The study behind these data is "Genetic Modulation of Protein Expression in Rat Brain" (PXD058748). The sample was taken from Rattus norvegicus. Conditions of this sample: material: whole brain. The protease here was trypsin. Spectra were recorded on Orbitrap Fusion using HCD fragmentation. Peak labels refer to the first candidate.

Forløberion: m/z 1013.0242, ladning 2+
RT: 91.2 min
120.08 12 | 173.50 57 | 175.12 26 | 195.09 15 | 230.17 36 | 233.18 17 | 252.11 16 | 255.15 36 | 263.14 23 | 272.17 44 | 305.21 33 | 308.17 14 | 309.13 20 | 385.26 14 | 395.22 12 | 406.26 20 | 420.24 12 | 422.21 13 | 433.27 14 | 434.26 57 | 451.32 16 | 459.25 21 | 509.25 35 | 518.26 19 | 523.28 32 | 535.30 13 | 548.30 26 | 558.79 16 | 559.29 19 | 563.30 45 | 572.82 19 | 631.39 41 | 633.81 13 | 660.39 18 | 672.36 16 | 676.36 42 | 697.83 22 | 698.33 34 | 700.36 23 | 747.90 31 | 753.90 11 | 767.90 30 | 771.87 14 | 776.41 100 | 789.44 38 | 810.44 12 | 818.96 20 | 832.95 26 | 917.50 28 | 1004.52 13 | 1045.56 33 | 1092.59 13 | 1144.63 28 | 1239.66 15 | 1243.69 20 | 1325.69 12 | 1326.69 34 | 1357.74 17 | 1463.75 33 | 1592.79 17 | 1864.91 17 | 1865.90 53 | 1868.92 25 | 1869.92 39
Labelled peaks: 175.12 y1 +R, 272.17 y2 +P, 385.26 y3 +L, 631.39 y5 +FV, 1325.69 y11, 434.26 b1 +(tmtpro)-E, 563.30 b2 +E, 700.36 b3 +H, 697.83 b9++, 255.15 y2-NH3, 558.79 b7-H2O++, 406.26 a1, 535.30 a2, 672.36 a3, 1004.52 precursor-NH3++, 120.08 F immonium, 305.21 tag ion, 559.29 b7-H2O++ iso1, 698.33 b9++ iso1
Call: (tmtpro)-EEHSFTVMEFVLPR (prob. 0.99)
PTMs: a TMTpro tag on the N-terminus
Monoisotopic mass: 2024.0362 Da
Error: -1.2 ppm
Intensity explained: 30%
Cleavages seen: 7 of 13
Stretches of unproven order: S4-E9, F10-V11